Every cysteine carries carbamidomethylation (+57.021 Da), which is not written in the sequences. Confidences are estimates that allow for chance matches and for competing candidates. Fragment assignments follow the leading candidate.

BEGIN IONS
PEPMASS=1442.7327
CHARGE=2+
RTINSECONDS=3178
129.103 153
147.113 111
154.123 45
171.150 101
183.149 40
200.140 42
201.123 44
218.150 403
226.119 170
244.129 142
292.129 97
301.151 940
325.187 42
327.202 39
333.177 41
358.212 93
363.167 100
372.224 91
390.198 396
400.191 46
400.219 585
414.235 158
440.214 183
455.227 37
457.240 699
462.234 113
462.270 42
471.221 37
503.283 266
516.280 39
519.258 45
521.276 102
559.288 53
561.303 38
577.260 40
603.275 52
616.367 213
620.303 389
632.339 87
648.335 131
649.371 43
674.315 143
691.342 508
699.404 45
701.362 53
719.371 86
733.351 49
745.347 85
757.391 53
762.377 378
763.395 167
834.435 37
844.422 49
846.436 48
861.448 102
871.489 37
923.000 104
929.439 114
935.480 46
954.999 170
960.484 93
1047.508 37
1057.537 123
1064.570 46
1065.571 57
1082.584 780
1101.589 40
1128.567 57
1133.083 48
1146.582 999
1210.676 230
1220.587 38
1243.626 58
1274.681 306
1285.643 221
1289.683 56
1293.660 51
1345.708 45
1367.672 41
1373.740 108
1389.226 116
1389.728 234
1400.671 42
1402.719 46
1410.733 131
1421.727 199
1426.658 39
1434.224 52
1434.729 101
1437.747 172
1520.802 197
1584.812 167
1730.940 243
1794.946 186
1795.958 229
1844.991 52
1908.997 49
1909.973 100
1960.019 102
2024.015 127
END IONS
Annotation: [(147.113, "y1"), (218.150, "y2"), (333.177, "y3"), (390.198, "y4"), (503.283, "y5"), (616.367, "y6"), (763.395, "y7"), (834.435, "y8"), (935.480, "y9"), (1146.582, "y11"), (1274.681, "y12"), (1437.747, "y13"), (719.371, "y13^2"), (1584.812, "y14"), (1794.946, "y16"), (1908.997, "y17"), (954.999, "y17^2"), (2024.015, "y18"), (1133.083, "y21^2"), (244.129, "b2"), (301.151, "b3"), (400.219, "b4"), (457.240, "b5"), (620.303, "b6"), (691.342, "b7"), (762.377, "b8"), (861.448, "b9"), (129.103, "y1-H2O"), (200.140, "y2-H2O"), (201.123, "y2-NH3"), (699.404, "y7-CH4SO"), (871.489, "y9-CH4SO"), (1082.584, "y11-CH4SO"), (1128.567, "y11-H2O"), (1210.676, "y12-CH4SO"), (1373.740, "y13-CH4SO"), (1520.802, "y14-CH4SO"), (1730.940, "y16-CH4SO"), (1844.991, "y17-CH4SO"), (923.000, "y17-CH4SO^2"), (1960.019, "y18-CH4SO"), (226.119, "b2-H2O"), (372.224, "a4"), (1410.733, "parent-CH4SO^2"), (1434.224, "parent-NH3^2"), (292.129, "internal GYA"), (325.187, "internal NPI"), (327.202, "internal LGVG"), (358.212, "internal PIF"), (363.167, "internal GYAA"), (440.214, "internal DNPI"), (521.276, "internal PIFY"), (649.371, "internal PIFYK"), (1434.729, "parent-NH3^2 M+1"), (1795.958, "y16 M+1")]
Peptide matches:
1. [Carbamyl]-SLGVGYAAVDNPIFYKPNTAM[Oxidation]LLGDAK (90%)
Error: +1.1 ppm | Matched intensity: 77% | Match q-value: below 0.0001 | Precursor neutral mass: 2883.451 Da

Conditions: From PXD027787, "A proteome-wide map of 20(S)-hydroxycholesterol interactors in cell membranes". Organism of origin: Mus musculus. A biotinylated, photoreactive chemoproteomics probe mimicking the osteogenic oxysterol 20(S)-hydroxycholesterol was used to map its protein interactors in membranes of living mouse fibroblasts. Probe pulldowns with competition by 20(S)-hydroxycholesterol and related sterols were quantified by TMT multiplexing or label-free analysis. Peptides were generated by digestion with trypsin. Acquired with HCD fragmentation.